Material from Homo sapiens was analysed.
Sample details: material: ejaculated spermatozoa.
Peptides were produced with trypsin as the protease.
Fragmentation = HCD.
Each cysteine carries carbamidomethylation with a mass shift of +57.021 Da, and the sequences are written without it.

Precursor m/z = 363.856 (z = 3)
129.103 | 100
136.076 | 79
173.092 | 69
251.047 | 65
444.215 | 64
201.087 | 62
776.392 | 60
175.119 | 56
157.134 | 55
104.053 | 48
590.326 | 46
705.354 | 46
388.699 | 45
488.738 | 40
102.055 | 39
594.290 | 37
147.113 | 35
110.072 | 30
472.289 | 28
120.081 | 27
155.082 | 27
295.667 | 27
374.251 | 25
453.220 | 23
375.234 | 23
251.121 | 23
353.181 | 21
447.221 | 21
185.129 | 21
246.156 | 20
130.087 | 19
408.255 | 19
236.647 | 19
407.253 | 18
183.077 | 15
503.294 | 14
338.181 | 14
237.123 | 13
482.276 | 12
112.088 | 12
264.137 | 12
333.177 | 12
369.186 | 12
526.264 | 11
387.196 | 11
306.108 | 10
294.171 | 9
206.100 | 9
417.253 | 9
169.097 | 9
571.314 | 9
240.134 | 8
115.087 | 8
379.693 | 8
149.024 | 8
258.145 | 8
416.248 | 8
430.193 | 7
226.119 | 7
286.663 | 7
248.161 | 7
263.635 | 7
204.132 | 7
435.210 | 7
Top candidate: LAEADSEKAR - near certain
Modifications: none | Elemental formula: C44H76N14O18 | Explained intensity: 39% | Backbone bonds with an ion: 9 of 9 | Protein match: Outer dense fiber protein 2 (ODF2, Q5BJF6) | Taxon: Homo sapiens | Order taken from the database: none
Fragment annotation:
444.215,y8-H2O^2
776.392,y7
175.119,y1
157.134,a2
590.326,y5
705.354,y6
388.699,y7^2
488.738,y9^2
102.055,Imm-E
295.667,y5^2
374.251,y3
453.220,y8^2
353.181,y6^2
185.129,b2
246.156,y2
503.294,y4
112.088,Imm-R-NH3
379.693,y7-H2O^2
286.663,y5-H2O^2